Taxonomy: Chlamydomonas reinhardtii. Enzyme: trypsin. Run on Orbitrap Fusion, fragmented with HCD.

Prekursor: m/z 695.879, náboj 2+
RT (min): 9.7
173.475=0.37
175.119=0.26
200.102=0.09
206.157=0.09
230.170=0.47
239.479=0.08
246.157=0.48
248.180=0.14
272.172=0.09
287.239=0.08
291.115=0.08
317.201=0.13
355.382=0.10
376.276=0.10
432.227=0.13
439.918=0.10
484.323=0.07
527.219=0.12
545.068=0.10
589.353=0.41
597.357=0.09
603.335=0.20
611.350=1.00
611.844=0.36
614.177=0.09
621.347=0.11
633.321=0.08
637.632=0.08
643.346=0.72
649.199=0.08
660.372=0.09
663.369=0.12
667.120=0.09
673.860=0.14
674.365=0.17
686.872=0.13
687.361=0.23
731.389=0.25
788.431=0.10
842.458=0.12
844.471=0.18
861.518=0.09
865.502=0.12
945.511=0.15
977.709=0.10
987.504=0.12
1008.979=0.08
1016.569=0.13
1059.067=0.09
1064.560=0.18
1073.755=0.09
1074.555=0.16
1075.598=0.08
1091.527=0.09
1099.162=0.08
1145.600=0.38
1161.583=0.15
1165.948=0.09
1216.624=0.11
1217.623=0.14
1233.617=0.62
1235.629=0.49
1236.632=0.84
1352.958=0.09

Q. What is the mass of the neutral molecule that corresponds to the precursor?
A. Result 1389.743 Da; calc: (m/z − 1.00728) × 2.

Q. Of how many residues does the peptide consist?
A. 11 residues.

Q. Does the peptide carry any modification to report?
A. Yes. Modification(s): a TMT 6/10/11-plex tag on the N-terminus.

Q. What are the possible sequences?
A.
* (tmt)-SSAQQITAEAR - 99%

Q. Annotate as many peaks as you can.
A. 175.119 y1, 230.170 cleaved tag, 246.157 y2, 317.201 b1, 603.335 b4, 643.346 y6-17, 660.372 y6, 686.872 precursor-18^2, 687.361 precursor-17^2, 731.389 b5, 788.431 y7, 844.471 b6, 945.511 b7, 987.504 y9, 1016.569 b8, 1074.555 y10, 1145.600 b9, 1216.624 b10, 1217.623 b10 13C

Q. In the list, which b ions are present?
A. b1, b4, b5, b6, b7, b8, b9 and b10.

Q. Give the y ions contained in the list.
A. y1, y2, y6, y7, y9 and y10.

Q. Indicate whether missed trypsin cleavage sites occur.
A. Missed cleavages: none.